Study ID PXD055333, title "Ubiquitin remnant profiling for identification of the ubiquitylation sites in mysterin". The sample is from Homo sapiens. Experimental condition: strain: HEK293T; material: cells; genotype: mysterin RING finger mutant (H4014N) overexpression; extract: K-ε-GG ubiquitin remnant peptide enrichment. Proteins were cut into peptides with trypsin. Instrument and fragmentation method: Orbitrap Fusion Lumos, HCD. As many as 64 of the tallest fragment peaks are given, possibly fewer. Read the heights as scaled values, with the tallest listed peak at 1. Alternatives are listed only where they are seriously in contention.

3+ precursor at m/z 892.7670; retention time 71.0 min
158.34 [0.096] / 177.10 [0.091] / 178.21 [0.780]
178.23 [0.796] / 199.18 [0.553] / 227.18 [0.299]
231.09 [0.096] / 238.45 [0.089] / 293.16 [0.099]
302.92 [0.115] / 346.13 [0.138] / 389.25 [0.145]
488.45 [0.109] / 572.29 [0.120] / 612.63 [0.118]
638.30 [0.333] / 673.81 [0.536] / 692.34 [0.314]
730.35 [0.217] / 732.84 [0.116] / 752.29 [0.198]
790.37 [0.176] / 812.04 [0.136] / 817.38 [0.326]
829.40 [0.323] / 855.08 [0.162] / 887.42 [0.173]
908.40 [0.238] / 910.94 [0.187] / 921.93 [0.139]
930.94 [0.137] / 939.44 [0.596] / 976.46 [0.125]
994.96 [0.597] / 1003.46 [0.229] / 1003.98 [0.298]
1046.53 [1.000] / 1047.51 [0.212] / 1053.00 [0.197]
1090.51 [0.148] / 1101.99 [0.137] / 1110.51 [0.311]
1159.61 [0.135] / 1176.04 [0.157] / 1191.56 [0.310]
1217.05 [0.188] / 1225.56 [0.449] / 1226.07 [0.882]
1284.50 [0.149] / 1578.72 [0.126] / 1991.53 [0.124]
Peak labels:
ion	m/z
a2	199.18
b2	227.18
int TED	346.13
y3	389.25
b5	572.29
y6	692.34
y12++	732.84
y20+++	817.38
y7	829.40
y14++	910.94
y15-NH3++	930.94
y15++	939.44
y8	976.46
y16-NH3++	994.96
y16++	1003.46
y17++	1053.00
y9	1090.51
y18-NH3++	1101.99
y18++	1110.51
y10	1191.56
y20-NH3++	1217.05
y20++	1225.56
y20++ isotope	1226.07
y13	1578.72
Proposed peptides:
#1 LITEDVQGK[GG]NC[Carbamidomethyl]LTNFHGMDLTR (prob. 0.99)
Molecular formula: C112H182N34O38S2
Theoretical neutral mass: 2675.2796 Da
Mass error: -0.1 ppm
Backbone bonds with an ion: 14 of 21
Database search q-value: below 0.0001
From protein: Small ribosomal subunit protein eS1 (RPS3A, P61247)
Organism: Homo sapiens
Precursor neutral mass: 2675.279 Da